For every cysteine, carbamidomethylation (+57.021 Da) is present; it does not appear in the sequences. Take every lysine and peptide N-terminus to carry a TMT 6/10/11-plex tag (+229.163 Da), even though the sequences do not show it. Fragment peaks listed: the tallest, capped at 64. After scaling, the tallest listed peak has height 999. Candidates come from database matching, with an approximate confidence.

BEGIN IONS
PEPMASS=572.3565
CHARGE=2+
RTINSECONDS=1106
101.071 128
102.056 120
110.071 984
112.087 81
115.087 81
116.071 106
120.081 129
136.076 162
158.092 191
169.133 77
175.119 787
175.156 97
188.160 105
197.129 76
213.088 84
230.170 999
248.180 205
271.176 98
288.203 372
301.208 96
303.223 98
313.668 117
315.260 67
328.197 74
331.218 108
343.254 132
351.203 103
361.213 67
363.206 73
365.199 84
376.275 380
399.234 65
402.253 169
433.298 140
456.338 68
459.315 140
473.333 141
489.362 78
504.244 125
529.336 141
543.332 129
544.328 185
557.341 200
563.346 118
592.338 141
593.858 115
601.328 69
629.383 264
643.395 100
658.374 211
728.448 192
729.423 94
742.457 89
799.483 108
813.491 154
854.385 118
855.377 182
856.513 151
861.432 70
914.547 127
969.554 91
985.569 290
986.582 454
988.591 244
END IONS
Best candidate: TAVGAVAGLR
Chance of being right: 99%
Next best: none
Formula: C47[13C]4H91N14[15N]O14
Calculated mass: 1142.6974 Da
Precursor error: +0.9 ppm
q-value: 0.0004
Precursor neutral mass: 1142.698 Da
Explained peaks: R-NH3 immonium 112.09, y1-NH3 158.09, y1 175.12, tag ion 230.17, y2-NH3 271.18, y2 288.20, a1 303.22, y3-NH3 328.20, b1 331.22, y4-NH3 399.23, b2 402.25, a3 473.33, p-H2O(2+) 563.35, b5 629.38, y7 643.40, b6 728.45, y8 742.46, b7 799.48, y9 813.49, b8 856.51

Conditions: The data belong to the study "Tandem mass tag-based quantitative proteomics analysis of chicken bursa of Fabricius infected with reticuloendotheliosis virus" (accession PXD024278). organism=Gallus gallus. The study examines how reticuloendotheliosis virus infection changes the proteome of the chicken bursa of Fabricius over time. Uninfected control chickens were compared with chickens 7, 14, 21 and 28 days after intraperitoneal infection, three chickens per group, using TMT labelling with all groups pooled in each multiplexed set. Protein digestion was performed with trypsin. Measured on Q Exactive Plus (HCD).